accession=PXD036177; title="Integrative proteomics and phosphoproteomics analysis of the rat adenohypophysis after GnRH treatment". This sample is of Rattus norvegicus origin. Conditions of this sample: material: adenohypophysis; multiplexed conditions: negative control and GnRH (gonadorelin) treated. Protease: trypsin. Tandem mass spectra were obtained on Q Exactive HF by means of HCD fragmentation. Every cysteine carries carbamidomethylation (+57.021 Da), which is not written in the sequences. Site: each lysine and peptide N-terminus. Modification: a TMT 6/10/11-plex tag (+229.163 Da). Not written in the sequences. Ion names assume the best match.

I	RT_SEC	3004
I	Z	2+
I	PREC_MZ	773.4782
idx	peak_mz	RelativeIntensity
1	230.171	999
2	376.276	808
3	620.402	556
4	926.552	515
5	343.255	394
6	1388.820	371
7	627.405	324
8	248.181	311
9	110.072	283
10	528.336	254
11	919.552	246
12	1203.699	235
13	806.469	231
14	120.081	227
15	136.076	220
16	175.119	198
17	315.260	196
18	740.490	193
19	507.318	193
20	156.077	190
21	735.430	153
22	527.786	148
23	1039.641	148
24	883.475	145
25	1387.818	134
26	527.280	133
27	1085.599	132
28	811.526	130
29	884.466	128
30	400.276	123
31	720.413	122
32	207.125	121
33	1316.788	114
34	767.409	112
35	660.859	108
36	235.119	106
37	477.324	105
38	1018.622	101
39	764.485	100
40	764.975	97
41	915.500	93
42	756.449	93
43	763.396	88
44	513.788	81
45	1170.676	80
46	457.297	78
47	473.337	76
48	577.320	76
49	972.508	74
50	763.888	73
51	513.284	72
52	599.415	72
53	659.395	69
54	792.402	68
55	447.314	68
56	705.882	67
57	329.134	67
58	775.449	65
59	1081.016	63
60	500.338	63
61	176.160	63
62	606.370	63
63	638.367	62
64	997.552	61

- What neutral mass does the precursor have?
  1544.942 Da, found by subtracting 1.00728 from the m/z and multiplying the difference by 2.

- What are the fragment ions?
  376.276 = y1 | 507.318 = y2 | 620.402 = y3 | 735.430 = y4 | 806.469 = y5 | 919.552 = y6 | 1018.622 = y7 | 1203.699 = y10 | 343.255 = b1 | 400.276 = b2 | 457.297 = b3 | 528.336 = b4 | 627.405 = b5 | 740.490 = b6 | 811.526 = b7 | 926.552 = b8 | 1039.641 = b9 | 1170.676 = b10 | 315.260 = a1 | 500.338 = a4 | 230.171 = intact tag

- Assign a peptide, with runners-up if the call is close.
  1) LGGAVLADIMK | 99%

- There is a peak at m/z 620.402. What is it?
  Assignment for m/z 620.402: y3, i.e. the last 3 residues (IMK), charge 1+.

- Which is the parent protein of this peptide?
  Actin-related protein 2 (Actr2, Q5M7U6), residues 356 to 366.

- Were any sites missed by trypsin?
  Missed cleavages: none.